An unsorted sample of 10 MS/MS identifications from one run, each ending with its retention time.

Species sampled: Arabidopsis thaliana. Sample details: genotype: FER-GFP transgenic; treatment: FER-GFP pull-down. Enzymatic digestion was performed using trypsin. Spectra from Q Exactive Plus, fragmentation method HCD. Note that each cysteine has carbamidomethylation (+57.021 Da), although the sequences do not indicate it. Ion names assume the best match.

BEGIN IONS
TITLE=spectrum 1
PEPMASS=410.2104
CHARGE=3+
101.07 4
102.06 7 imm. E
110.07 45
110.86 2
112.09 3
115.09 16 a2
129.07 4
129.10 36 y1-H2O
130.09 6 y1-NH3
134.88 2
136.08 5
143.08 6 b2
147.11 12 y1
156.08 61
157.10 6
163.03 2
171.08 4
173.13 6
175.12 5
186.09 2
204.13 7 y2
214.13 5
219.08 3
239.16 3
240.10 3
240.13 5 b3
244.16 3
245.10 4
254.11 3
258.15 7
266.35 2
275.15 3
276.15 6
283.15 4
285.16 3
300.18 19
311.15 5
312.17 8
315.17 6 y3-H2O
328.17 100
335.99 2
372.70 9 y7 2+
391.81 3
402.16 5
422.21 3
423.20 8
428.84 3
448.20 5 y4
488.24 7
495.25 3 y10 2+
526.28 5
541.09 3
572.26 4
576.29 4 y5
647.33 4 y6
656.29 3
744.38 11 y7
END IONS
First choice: AAPSSAPAKDEGK
Probability: 99%
RT: 20.1 min

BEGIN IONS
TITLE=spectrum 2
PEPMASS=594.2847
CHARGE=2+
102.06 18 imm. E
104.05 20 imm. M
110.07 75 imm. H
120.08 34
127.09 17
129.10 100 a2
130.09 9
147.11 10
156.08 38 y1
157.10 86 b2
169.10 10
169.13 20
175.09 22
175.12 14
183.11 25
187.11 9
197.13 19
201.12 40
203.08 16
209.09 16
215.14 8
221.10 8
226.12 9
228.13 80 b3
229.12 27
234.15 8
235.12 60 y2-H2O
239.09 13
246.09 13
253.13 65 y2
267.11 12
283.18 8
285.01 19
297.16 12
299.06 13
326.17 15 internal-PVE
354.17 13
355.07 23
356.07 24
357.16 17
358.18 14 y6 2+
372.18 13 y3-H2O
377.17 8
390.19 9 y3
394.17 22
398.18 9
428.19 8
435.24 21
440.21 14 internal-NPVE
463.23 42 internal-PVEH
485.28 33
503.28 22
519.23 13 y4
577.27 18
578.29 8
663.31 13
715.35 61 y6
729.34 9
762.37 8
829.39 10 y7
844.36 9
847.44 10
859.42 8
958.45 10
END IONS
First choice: GVAMNPVEHPH
Probability: 99%
RT: 40.7 min

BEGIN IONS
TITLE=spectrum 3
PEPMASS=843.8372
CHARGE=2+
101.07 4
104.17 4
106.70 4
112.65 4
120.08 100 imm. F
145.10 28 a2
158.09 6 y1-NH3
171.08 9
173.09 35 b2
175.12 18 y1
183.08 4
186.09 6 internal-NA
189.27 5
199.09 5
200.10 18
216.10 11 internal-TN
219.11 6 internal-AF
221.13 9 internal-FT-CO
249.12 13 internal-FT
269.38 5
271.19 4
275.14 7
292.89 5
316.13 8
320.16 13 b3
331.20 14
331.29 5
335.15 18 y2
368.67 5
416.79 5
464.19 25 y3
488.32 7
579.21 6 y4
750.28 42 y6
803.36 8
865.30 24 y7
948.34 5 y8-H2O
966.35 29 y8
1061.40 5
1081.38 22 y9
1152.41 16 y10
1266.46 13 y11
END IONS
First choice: TAFTNADTDGNDECR
Probability: 99%
RT: 43.9 min

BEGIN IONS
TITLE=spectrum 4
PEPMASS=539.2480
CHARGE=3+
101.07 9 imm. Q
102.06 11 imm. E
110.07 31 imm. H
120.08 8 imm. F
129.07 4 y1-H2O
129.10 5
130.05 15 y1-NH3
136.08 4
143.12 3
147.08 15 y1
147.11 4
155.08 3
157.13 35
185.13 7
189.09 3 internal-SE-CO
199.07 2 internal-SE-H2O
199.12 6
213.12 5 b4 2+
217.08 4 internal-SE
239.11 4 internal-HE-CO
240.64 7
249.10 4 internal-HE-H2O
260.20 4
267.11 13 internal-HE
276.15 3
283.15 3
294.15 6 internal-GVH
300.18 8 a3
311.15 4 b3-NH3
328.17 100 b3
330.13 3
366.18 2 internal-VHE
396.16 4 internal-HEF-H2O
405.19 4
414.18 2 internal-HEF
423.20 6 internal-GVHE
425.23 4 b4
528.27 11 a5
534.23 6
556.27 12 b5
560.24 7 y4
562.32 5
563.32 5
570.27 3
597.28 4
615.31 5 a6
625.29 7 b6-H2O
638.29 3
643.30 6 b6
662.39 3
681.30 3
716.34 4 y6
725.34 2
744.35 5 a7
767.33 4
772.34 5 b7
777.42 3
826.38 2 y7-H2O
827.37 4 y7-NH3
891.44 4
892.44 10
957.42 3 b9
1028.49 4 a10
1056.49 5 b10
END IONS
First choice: RGNPMSEQGVHEFQ
Probability: 99%
RT: 55.0 min

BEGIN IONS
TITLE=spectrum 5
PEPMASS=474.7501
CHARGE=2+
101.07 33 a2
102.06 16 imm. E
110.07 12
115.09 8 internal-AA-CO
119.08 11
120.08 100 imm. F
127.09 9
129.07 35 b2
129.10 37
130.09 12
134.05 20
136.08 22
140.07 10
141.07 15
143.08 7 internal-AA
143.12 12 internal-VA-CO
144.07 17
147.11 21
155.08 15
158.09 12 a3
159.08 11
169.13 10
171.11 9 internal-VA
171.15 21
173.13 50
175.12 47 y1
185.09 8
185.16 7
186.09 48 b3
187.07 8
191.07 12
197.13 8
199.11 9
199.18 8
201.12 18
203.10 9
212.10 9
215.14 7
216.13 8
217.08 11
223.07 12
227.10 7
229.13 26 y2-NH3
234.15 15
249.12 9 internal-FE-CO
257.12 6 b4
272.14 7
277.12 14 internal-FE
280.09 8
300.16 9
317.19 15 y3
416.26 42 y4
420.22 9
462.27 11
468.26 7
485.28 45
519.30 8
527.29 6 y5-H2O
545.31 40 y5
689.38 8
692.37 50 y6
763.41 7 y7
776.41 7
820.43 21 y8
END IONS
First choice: GAGAFEVAAR
Probability: 99%
RT: 50.5 min

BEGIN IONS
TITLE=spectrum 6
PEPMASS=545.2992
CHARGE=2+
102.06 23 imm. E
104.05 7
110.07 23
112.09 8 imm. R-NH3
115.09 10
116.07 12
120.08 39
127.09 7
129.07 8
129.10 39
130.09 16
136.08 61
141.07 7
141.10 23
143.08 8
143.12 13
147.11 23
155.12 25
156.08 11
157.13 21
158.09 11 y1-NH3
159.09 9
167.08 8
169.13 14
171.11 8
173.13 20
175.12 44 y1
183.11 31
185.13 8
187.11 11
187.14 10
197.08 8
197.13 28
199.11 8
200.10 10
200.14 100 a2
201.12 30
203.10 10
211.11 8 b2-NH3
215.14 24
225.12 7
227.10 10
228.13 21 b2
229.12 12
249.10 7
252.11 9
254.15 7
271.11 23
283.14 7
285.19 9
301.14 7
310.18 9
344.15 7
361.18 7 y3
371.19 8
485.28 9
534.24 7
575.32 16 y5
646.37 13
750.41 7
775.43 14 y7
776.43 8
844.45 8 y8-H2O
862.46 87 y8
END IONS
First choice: NISSLTIGER
Probability: 99%
RT: 62.4 min

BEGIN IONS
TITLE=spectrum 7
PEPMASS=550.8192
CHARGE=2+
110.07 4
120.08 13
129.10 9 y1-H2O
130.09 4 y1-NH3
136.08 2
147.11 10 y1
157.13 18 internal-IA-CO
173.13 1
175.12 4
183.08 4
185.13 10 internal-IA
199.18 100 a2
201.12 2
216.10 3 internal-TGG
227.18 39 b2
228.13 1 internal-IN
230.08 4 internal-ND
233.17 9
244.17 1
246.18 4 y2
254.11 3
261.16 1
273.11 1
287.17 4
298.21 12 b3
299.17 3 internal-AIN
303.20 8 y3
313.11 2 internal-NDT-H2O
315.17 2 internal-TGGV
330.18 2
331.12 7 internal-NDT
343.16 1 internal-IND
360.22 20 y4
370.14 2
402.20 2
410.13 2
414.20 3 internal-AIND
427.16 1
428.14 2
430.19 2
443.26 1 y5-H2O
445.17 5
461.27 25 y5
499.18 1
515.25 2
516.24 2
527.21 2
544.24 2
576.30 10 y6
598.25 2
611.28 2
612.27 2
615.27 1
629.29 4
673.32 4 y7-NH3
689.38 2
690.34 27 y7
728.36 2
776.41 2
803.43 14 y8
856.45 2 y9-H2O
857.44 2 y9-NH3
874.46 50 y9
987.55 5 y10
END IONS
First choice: IIAINDTGGVK
Probability: 99%
RT: 56.6 min

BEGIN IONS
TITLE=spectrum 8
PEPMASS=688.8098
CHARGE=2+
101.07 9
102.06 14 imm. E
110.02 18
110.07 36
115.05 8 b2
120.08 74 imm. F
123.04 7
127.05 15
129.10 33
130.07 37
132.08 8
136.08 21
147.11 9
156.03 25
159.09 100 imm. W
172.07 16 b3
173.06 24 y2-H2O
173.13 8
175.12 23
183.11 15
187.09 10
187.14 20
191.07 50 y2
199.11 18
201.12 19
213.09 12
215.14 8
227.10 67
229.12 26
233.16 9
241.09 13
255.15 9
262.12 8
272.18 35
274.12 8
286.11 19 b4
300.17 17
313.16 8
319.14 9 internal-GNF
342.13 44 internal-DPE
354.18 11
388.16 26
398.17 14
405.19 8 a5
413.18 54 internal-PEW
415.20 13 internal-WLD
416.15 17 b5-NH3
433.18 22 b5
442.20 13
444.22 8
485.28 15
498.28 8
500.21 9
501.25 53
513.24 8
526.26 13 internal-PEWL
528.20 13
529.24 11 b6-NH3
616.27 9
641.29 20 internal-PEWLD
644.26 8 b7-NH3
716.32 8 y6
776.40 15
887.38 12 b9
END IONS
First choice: GGGNFLDPEWLDG
Probability: 99%
RT: 77.1 min

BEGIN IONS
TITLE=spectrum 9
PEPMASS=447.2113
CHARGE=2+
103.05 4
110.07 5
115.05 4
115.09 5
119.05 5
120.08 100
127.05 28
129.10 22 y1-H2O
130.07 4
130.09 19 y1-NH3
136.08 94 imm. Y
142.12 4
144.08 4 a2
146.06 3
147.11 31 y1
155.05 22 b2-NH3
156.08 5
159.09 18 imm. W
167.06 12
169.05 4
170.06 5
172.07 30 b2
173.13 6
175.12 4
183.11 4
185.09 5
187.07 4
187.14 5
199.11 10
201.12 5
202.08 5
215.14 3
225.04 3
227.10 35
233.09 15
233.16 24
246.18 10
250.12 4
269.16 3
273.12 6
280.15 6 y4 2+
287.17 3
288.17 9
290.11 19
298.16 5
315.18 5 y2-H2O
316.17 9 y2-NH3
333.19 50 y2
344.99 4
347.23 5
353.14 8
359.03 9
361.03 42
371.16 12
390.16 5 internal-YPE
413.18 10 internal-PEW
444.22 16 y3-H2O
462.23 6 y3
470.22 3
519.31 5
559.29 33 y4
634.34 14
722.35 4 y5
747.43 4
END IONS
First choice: GNYPEWK
Probability: 99%
RT: 51.1 min

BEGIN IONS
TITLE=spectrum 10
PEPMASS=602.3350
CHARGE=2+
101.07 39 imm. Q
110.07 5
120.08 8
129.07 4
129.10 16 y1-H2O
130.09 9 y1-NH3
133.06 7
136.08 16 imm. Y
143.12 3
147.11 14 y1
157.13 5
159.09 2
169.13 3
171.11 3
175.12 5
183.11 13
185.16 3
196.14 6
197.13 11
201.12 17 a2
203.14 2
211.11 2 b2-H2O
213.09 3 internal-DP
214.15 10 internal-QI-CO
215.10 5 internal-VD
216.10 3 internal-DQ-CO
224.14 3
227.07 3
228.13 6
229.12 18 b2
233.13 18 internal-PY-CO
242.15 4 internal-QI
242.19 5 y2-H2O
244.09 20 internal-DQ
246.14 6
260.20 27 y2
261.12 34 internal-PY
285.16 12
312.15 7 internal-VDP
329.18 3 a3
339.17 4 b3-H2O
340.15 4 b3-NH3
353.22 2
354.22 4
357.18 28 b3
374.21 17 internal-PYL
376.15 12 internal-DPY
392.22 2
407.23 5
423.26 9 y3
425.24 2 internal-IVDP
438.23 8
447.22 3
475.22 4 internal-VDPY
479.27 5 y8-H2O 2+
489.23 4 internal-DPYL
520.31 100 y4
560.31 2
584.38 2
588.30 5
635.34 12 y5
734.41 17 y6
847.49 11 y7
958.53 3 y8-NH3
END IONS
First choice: LDQIVDPYLK
Probability: 99%
RT: 72.1 min